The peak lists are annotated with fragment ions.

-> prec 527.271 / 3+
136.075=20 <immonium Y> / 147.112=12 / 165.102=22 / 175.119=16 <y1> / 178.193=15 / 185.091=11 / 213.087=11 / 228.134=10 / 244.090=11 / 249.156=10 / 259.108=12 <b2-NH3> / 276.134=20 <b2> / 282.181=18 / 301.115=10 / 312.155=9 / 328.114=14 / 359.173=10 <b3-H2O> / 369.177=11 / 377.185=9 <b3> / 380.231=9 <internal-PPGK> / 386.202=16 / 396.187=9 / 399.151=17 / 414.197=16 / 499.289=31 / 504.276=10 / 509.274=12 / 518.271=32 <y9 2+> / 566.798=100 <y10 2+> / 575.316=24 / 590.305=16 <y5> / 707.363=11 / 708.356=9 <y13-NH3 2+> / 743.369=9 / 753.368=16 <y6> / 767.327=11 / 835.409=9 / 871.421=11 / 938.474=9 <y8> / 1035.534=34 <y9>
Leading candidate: FQTAPPGKYPNGFR
Probability correct: 99%
PTMs: none; Elemental formula: C74H106N20O19; Calculated mass: 1578.7943 Da; Explained intensity: 47%; Taxon: Homo sapiens; Precursor neutral mass: 1578.791 Da; Residues whose order the peaks leave open: F1-Q2, G7-K8, P10-F13
Further peaks fit a co-eluting peptide: ERESLQQMAEVTR/3 at m/z 526.26, with y4 504.276, y5 575.316, b6 743.369, b7 871.421

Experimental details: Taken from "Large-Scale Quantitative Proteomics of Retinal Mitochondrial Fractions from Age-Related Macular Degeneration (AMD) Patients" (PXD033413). Sample source (organism): Homo sapiens. Conditions of this sample: material: retinal pigment epithelium, organelle-enriched fraction; clinical group: no AMD (Minnesota Grading System stage 1). Proteolytic enzyme: trypsin. Mass spectrometer: Orbitrap Fusion Lumos.